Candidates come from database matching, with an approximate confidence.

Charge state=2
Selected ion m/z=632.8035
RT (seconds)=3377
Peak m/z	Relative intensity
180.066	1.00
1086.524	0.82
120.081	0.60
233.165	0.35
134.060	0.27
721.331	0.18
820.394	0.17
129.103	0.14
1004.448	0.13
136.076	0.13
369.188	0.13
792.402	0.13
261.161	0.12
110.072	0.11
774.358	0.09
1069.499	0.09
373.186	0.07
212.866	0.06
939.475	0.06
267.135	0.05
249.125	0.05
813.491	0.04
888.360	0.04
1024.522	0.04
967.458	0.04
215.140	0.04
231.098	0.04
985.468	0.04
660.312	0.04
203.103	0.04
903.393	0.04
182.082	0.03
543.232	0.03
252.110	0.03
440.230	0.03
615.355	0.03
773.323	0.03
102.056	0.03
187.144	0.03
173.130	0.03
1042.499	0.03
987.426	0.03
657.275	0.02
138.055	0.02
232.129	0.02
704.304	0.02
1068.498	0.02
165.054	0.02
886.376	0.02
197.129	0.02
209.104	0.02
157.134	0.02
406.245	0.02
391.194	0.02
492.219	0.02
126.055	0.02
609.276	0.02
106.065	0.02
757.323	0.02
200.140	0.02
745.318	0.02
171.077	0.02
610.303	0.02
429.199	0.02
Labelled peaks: 232.129 -> y_2 +NV, 369.188 -> y_3 +H, 440.230 -> y_4 +A, 660.312 -> y_6 +GY, 774.358 -> y_7 +N, 903.393 -> y_8 +E, 1004.448 -> y_9 +T, 261.161 -> b_2 +FL, 757.323 -> y_7-NH3, 886.376 -> y_8-NH3, 987.426 -> y_9-NH3, 233.165 -> a_2, 102.056 -> imm. E, 110.072 -> imm. H, 120.081 -> imm. F, 136.076 -> imm. Y
Candidate: FLTENGYAHNV (confidence 99%)
Precursor mass error: +3.2 ppm
Bond coverage: 7 of 10
Protein match: Kinetochore protein NDC80 homolog (NDC80, O14777)
Taxon: Homo sapiens
Measured neutral mass: 1263.592 Da

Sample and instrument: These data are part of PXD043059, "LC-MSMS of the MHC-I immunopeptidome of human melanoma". Sample from Homo sapiens. Sample details: extract: MHC class I immunoprecipitated peptides. No protease step here; the peptides were measured undigested. Instrument of acquisition: orbitrap.